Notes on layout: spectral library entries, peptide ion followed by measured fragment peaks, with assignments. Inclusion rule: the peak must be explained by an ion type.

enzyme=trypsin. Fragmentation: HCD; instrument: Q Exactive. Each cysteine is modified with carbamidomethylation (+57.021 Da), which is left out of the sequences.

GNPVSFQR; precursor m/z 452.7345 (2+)
70.066	67	imm(P)
72.082	3	imm(V)
144.077	3	a2
155.045	19	b2-NH3
172.072	21	b2
175.119	25	y1
252.098	4	b3-NH3
269.125	6	b3
303.178	3	y2
358.197	4	y6-H2O++
367.203	86	y6++
438.199	9	b5-NH3
444.217	3	prec-NH3++
450.244	15	y3
537.278	100	y4
636.346	29	y5
733.396	34	y6
Chance of being right: 99%